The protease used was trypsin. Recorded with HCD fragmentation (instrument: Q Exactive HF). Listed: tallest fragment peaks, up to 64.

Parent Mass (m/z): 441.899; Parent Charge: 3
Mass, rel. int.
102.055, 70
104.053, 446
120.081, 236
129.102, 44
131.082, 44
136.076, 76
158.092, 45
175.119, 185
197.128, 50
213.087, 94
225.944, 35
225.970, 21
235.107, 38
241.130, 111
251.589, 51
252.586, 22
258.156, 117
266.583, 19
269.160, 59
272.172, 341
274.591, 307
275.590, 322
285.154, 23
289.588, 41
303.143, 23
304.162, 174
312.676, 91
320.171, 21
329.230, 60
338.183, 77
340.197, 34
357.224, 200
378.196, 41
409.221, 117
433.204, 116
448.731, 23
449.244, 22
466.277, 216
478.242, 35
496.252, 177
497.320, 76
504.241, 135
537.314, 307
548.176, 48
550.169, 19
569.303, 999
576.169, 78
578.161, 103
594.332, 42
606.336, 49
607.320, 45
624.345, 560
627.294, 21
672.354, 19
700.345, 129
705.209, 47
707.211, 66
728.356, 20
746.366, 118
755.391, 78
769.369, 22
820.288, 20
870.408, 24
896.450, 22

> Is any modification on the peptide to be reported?
Nope.

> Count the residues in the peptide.
11 residues long.

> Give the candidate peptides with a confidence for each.
TRVPDMSAYRK
Est. probability: 99%

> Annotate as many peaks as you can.
y3 (466.277); y4 (537.314); y4²⁺ (269.160); y5 (624.345); y5²⁺ (312.676); y6 (755.391); y6²⁺ (378.196); y7 (870.408); b2 (258.156); b3 (357.224); b5 (569.303); b5²⁺ (285.154); b6 (700.345); y1-H2O (129.102); y5-H2O (606.336); y5-NH3 (607.320); y5-NH3²⁺ (304.162); b2-NH3 (241.130); b3-NH3 (340.197); b7-H2O (769.369); a3 (329.230); int(VP) (197.128); int(PD) (213.087); int(AY) (235.107); int(YR) (320.171); int(SAYR) (478.242); immonium M (104.053); immonium Y (136.076)

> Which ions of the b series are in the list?
b2, b3, b5 and b6.

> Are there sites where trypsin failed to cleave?
2, namely after R2 and R10.

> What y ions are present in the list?
y3, y4, y5, y6 and y7.

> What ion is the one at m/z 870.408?
Peak m/z 870.408 -> y7: the last 7 residues (DMSAYRK), charge 1+.